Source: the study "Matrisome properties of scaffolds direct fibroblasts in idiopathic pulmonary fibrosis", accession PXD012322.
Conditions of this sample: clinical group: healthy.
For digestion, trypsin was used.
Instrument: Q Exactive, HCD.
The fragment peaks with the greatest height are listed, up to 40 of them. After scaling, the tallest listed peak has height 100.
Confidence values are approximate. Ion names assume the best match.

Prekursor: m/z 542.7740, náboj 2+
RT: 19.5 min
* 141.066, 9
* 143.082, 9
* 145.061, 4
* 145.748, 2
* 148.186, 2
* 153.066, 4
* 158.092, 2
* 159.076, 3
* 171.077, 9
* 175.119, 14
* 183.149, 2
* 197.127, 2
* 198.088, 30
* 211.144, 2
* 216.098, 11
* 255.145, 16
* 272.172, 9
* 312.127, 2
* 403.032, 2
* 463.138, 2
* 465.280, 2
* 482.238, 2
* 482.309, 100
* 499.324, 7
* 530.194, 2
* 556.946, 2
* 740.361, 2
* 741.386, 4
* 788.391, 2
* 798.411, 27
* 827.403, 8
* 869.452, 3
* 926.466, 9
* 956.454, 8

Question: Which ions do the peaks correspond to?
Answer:
* 141.07 = b2-H2O
* 145.06 = internal-SG
* 158.09 = y1-NH3
* 159.08 = b2
* 175.12 = y1
* 183.15 = internal-PL-CO
* 198.09 = b3-H2O
* 211.14 = internal-PL
* 216.10 = b3
* 255.15 = y2-NH3
* 272.17 = y2
* 465.28 = y4-NH3
* 482.31 = y4
* 741.39 = y7
* 798.41 = y8
* 869.45 = y9
* 926.47 = y10

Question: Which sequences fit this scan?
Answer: ASGAGGSDPLPR, secure

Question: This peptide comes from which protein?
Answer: Protein Wnt-9a (WNT9A, O14904), residues 274 to 285.

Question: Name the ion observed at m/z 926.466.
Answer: m/z: 926.466 | Ion: y10 | Description: the last 10 residues (GAGGSDPLPR), charge 1+